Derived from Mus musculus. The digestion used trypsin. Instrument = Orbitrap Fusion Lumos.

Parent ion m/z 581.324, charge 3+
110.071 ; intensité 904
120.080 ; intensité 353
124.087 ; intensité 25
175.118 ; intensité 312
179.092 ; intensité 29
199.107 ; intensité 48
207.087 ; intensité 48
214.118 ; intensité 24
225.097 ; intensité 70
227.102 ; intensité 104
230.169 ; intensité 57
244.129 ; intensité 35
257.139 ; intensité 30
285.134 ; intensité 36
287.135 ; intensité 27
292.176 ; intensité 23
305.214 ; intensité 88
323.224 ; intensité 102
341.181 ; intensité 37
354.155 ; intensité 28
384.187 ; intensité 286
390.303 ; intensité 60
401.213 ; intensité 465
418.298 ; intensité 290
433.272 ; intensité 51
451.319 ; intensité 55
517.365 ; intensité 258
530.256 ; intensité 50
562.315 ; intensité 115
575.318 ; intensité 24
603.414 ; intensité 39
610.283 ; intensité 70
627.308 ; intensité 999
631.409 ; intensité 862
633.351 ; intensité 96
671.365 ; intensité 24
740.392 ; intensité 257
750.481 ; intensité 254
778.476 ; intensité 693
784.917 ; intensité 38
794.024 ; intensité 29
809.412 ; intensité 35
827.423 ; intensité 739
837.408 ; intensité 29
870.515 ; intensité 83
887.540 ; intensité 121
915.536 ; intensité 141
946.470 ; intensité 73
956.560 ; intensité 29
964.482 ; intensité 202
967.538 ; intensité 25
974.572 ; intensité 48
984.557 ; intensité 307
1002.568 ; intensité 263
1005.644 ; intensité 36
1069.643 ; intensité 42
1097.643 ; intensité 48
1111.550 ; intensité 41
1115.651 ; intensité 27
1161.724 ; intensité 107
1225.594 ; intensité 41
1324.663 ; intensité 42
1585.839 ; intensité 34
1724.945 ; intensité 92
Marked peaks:
175.118: y_1 +R
401.213: y_3 +PE
530.256: y_4 +E
627.308: y_5 +P
740.392: y_6 +L
827.423: y_7 +S
964.482: y_8 +H
1111.550: y_9 +F
1225.594: y_10 +N
1324.663: y_11 +V
418.298: b_1 +[TMTpro]-L
517.365: b_2 +V
631.409: b_3 +N
778.476: b_4 +F
915.536: b_5 +H
1002.568: b_6 +S
1115.651: b_7 +L
287.135: y_2-17
384.187: y_3-17
610.283: y_5-17
809.412: y_7-18
946.470: y_8-18
984.557: b_6-18
1097.643: b_7-18
390.303: a_1
603.414: a_3
750.481: a_4
887.540: a_5
974.572: a_6
575.318: p-18^3
199.107: internal-PE-28
207.087: internal-HS-18
214.118: internal-VN
225.097: internal-HS
227.102: internal-PE
257.139: internal-FH-28
285.134: internal-FH
110.071: Imm-H
120.080: Imm-F
305.214: cleaved tag
Match: [TMTpro]-LVNFHSLPEPER
Reliability: near certain
Elemental formula: C73[13C]7H125N19[15N]2O22 | Theoretical neutral mass: 1740.9484 Da | Cleavages seen: 10 of 11 | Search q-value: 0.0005 | Protein match: Ryanodine receptor 1 (Ryr1, E9PZQ0) | Location: 908-919 | Specificity: one end was not made by the enzyme | Order taken from the database: P10-E11